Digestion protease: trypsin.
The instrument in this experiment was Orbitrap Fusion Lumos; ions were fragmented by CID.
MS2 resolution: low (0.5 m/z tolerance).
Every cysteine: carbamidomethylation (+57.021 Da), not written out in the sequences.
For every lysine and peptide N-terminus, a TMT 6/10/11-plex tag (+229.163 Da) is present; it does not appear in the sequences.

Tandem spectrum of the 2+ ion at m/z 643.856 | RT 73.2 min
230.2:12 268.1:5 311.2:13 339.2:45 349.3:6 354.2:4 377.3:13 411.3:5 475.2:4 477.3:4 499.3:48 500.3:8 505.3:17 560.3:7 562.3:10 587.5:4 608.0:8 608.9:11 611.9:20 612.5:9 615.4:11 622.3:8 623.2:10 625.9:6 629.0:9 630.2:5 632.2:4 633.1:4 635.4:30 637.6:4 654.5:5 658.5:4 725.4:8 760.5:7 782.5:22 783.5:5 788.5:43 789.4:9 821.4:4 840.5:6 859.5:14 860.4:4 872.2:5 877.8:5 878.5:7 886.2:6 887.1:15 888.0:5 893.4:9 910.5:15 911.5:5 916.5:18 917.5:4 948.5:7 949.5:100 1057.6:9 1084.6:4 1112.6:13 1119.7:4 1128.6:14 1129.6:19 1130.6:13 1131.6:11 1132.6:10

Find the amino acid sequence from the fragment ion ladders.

Taking the precursor at m/z 643.856 with its charge of 2+, we get a neutral mass of 1285.697 Da.

The y series goes from the C-terminus, and its starting value is water plus a proton (19.018):
y? 499.3: +480.3 = an open gap
y? 725.4: +226.1 = a mass that would fit E + P, or L/I + L/I
y? 782.5: +57.1 = G
y? 910.5: +128.0 = Q
Mass difference, last y ion to MH+: 376.2 = F with the terminal +229.16

b series | from N-terminus | start H+ (1.007):
b1 377.3: +376.3 = F with the terminal +229.16
b2 505.3: +128.0 = Q
b3 562.3: +57.0 = G
b5 788.5: +226.2 = a mass that would fit E + P, or L/I + L/I
b6 859.5: +71.0 = A
b7 916.5: +57.0 = G
b9 1112.6: +196.1 = a mass that would fit P + V
Spacing between the final b ion and MH+ minus water: 156.1 = R

Partial sequence: FQG[226.2 Da]AG[196.1 Da]R.

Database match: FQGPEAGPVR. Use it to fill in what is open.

PE accounts for the 226.2 gap (calc. 226.095).
PV accounts for the 196.1 gap (calc. 196.121).
Calculated mass 1285.698 Da; observed 1285.697 Da.

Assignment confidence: 99%
Peak labels: 349.3 a1; 377.3 b1; 411.3 y4-17; 477.3 a2; 499.3 y5; 500.3 y5 13C; 505.3 b2; 562.3 b3; 725.4 y7; 760.5 a5; 782.5 y8; 783.5 y8 13C; 788.5 b5; 789.4 b5 13C; 859.5 b6; 860.4 b6 13C; 893.4 y9-17; 910.5 y9; 911.5 y9 13C; 916.5 b7; 917.5 b7 13C; 1084.6 a9; 1112.6 b9